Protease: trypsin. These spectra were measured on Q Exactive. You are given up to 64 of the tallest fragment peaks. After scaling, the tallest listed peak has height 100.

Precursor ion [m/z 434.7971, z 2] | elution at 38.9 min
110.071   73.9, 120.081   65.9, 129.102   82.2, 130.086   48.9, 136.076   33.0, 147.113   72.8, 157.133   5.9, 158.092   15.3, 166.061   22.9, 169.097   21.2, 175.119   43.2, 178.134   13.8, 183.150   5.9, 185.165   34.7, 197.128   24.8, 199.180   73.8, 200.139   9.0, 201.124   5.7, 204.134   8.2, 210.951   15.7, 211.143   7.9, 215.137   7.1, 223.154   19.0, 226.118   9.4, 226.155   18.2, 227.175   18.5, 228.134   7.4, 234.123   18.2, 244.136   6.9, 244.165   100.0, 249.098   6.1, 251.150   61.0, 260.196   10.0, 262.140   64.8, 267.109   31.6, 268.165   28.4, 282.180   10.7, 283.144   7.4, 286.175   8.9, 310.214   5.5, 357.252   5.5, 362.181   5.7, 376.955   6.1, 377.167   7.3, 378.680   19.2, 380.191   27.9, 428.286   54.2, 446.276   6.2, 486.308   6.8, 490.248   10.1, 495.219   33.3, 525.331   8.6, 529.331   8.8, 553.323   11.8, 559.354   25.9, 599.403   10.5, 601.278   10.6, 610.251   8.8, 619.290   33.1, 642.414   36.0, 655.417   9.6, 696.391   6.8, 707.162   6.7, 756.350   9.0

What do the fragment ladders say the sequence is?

Precursor neutral mass is 867.580 Da (m/z 434.7971, charge state 2+).

y ions, from the C-terminus, starting at water plus a proton (19.018):
y1 147.113: +128.095 = K
y2 244.165: +97.052 = P
y3 357.252: +113.087 = L/I
y4 428.286: +71.034 = A
y5 529.331: +101.045 = T
y6 642.414: +113.083 = L/I
Remaining mass between the last y ion and MH+: 226.17 = possibly L/I + L/I

These singly charged ions give only part of the sequence: [226.17 Da]LTALPK. L stands for leucine or isoleucine, which have the same mass.

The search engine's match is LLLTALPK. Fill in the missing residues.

226.17 = LL (calculated 226.168)
Its calculated mass is 867.579 Da, and the precursor gives 867.580.

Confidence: 99%
Identified fragments:
- 147.113: y(1)
- 244.165: y(2)
- 357.252: y(3)
- 428.286: y(4)
- 529.331: y(5)
- 642.414: y(6)
- 227.175: b(2)
- 129.102: y(1)-18
- 130.086: y(1)-17
- 226.155: y(2)-18
- 199.180: a(2)
- 268.165: internal-LTA-18
- 282.180: internal-ALP
- 286.175: internal-LTA